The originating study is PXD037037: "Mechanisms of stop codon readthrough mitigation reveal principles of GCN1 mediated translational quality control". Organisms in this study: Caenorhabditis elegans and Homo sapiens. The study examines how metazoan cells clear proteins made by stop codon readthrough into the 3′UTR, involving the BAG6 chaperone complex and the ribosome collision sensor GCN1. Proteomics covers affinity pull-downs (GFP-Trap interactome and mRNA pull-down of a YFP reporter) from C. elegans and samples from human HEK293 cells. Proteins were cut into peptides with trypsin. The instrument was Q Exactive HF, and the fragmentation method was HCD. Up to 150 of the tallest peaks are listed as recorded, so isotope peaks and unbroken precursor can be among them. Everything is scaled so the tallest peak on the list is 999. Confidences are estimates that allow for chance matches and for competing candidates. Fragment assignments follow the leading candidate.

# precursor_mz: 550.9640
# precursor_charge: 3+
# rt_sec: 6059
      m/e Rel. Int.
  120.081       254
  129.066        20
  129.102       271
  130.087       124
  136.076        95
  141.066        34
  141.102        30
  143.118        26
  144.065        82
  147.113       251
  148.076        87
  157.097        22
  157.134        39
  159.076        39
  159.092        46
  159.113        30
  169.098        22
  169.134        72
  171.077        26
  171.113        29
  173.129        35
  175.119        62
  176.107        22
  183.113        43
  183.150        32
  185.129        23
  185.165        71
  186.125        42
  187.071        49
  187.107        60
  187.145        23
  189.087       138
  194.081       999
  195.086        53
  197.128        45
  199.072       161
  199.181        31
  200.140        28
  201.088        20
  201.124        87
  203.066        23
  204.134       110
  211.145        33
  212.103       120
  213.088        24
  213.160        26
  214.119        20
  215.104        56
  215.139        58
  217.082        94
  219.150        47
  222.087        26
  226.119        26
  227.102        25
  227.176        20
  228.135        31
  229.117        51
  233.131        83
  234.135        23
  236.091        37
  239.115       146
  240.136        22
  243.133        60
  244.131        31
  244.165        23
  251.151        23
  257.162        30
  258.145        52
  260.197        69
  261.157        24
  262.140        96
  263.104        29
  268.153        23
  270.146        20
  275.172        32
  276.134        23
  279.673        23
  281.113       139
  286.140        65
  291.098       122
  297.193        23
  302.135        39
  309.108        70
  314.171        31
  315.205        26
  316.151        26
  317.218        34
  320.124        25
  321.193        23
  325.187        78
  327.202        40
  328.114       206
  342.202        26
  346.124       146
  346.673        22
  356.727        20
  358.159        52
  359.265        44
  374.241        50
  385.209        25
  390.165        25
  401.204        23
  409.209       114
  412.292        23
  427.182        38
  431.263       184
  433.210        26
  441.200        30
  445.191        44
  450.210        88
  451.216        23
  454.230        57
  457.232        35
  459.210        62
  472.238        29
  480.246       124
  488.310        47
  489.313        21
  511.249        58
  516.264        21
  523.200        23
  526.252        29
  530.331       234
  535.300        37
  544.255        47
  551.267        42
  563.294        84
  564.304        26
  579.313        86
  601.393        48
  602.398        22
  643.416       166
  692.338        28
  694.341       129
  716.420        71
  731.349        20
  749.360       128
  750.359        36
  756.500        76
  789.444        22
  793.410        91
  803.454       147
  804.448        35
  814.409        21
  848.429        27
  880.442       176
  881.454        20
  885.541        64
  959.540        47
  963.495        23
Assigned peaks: y1 (147.113), y2 (260.197), y3 (359.265), y4 (488.310), y5 (601.393), y6 (716.420), y7 (803.454), y9 (959.540), b2 (239.115), b4 (450.210), b5 (563.294), b6 (692.338), b6 2+ (346.673), b7 (749.360), b8 (848.429), y1-H2O (129.102), y1-NH3 (130.087), b7-H2O (731.349), a5 (535.300), b4 iso1 (451.216), y4 iso1 (489.313), y5 iso1 (602.398), b7 iso1 (750.359)
Best match: THPNIEGVSN[+0.9840]LEVIK [99%]
PTMs: deamidation on N10; Precursor mass error: +4.7 ppm; Bond coverage: 12 of 14; Protein: Plectin/eS10 N-terminal domain-containing protein (rps-10, O01869); Location: 31-45; Measured neutral mass: 1649.870 Da; Stretches of unproven order: T1-H2, P3-N4